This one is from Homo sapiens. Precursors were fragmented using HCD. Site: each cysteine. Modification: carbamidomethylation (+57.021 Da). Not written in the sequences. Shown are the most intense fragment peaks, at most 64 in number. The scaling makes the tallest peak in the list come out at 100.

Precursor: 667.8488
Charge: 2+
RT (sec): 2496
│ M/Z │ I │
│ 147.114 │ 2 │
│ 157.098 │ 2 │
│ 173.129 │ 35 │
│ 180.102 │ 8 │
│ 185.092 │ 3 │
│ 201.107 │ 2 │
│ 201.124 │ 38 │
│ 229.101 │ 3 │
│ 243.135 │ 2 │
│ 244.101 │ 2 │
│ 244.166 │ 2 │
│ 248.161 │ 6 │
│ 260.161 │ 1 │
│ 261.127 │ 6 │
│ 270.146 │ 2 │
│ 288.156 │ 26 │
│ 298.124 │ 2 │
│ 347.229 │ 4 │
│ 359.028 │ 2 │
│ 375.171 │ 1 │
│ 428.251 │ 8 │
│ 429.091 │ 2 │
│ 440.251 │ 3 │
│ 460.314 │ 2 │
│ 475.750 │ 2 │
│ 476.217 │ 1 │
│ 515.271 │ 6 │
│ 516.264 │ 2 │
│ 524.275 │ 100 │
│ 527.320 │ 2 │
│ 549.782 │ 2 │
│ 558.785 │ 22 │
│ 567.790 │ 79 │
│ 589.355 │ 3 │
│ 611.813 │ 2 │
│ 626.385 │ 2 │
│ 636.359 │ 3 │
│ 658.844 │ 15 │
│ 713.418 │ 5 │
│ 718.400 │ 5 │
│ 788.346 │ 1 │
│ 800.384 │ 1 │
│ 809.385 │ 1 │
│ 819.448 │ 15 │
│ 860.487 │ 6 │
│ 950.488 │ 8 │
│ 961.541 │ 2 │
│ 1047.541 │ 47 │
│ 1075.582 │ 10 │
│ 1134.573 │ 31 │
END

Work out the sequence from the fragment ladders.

A precursor at m/z 667.8488 with charge 2+ means a neutral mass of 1333.683 Da.

y ions: C-terminus first, starting mass water plus a proton (19.018):
y1 147.114: +128.096 = K
y2 248.161: +101.047 = T
y3 347.229: +99.068 = V
y4 460.314: +113.085 = L/I
y5 589.355: +129.041 = E
y6 718.400: +129.045 = E
y7 819.448: +101.048 = T
y8 950.488: +131.040 = M
y9 1047.541: +97.053 = P
y10 1134.573: +87.032 = S
The gap from the last y ion to the whole peptide (MH+) is 200.12, which corresponds to maybe L/I + S, or T + V; order not shown

b series, read from the N-terminus, starting from a proton (1.007):
b2 201.124: +200.117 = maybe L/I + S, or T + V; order not shown
b3 288.156: +87.032 = S

Together the steps give [200.117]SPMTEELVTK, with each open stretch written as its mass. L is written for L/I.

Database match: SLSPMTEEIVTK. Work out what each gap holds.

200.117: SL, 200.116 by calculation
Peptide mass: 1333.680 Da (calculated).

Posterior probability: 0.99
Matched peaks: 147.11 [y1]; 248.16 [y2]; 347.23 [y3]; 460.31 [y4]; 589.36 [y5]; 718.40 [y6]; 819.45 [y7]; 950.49 [y8]; 475.75 [y8++]; 1047.54 [y9]; 524.28 [y9++]; 1134.57 [y10]; 567.79 [y10++]; 201.12 [b2]; 288.16 [b3]; 515.27 [y9-H2O++]; 558.79 [y10-H2O++]; 270.15 [b3-H2O]; 173.13 [a2]; 260.16 [a3]; 658.84 [parent-H2O++]; 157.10 [internal SP-CO]; 185.09 [internal SP]; 201.11 [internal PM-CO]; 229.10 [internal PM]; 243.14 [internal EI]